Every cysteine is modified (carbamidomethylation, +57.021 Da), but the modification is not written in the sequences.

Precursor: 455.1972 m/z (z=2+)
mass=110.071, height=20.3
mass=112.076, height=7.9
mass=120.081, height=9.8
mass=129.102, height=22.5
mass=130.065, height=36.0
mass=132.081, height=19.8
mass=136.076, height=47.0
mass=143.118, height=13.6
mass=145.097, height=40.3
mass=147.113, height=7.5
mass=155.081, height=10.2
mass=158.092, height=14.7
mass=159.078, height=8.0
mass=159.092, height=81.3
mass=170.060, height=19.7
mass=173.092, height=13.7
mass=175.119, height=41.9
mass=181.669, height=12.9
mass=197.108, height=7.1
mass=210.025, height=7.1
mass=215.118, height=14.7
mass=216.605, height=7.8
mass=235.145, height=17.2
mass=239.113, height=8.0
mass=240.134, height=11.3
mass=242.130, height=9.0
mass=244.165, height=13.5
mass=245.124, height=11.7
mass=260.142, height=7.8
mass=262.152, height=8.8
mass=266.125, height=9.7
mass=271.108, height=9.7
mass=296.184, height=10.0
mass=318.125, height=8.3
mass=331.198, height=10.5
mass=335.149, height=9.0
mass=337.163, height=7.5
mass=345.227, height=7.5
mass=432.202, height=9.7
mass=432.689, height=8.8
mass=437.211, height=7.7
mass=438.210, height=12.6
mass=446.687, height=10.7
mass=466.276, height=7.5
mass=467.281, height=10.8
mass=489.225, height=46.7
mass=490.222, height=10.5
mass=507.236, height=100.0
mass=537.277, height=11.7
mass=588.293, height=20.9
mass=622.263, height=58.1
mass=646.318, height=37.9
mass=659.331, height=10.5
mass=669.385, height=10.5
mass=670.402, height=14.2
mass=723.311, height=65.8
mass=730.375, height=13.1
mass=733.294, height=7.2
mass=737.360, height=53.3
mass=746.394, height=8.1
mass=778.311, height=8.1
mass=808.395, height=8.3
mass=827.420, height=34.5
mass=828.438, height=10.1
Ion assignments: {"y1": 175.119, "y2": 262.152, "y5": 507.236, "y6": 622.263, "y7": 723.311, "y1-17": 158.092, "y2-17": 245.124, "y4-18": 432.202, "y4-18(2+)": 216.605, "y5-18": 489.225, "a2": 260.142, "parent-17(2+)": 446.687, "Imm-W": 159.092}
Likeliest peptide: WTDGGMSR (0.99)
PTMs: none
Molecular formula: C37H56N12O13S
Intensity explained: 38%
Cleavages seen: 5 of 7
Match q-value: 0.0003
Taxon: Mycobacterium tuberculosis
Measured neutral mass: 908.380 Da
Residues whose order the peaks leave open: G4-M6
Likely interfering peptide: VAGAHTPAAVGPCR/3 at m/z 455.23, with y2 335.149, b6 537.277, y5 588.293, y6 659.331, y8 827.420

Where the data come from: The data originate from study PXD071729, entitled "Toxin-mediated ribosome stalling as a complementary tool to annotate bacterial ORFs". Derived from Mycobacterium tuberculosis H37Rv. Enzyme used for proteolysis: trypsin. Instrument for these spectra: Orbitrap Eclipse.